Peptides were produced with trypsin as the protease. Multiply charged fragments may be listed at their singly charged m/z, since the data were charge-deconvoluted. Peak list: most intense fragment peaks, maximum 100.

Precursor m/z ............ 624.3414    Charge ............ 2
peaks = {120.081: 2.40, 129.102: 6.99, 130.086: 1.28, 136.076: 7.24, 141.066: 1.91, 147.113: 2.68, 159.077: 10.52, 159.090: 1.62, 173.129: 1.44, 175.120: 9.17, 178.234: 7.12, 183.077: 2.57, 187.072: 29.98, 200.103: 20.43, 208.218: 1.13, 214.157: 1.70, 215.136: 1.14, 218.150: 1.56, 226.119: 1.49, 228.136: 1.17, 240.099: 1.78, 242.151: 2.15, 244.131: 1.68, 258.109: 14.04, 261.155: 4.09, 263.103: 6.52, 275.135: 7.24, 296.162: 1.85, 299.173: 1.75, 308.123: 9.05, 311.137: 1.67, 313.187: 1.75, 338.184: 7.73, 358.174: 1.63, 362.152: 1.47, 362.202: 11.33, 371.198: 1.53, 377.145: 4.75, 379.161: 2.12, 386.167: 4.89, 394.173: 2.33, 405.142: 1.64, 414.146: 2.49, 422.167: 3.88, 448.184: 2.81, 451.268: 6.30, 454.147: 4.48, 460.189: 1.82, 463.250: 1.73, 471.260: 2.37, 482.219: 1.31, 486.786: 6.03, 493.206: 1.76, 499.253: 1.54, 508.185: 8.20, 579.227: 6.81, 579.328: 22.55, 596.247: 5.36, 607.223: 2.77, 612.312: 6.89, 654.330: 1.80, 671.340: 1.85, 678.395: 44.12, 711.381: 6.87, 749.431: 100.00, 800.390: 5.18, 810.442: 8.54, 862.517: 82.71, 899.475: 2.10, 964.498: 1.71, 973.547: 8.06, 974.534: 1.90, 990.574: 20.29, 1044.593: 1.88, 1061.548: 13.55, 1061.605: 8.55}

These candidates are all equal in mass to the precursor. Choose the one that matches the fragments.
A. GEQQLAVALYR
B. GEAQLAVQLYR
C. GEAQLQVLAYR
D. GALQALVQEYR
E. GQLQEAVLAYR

Result: B, GEAQLAVQLYR.

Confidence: 99%
Explained peaks:
ion	m/z
y6	749.431
y7	862.517
y5	678.395
b2	187.072
y4	579.328
internal-AQ	200.103
y8	990.574
b3	258.109
a2	159.077
y1	175.120
y9	1061.605
y8-NH3	973.547
y2	338.184
imm Y	136.076
y3	451.268
b4	386.167
a5	471.260
internal-QL	242.151
y9-NH3	1044.593
b3-H2O	240.099
internal-AVQ	299.173
internal-AQL	313.187
internal-QL-CO	214.157
a4	358.174
b5	499.253
internal-VQ	228.136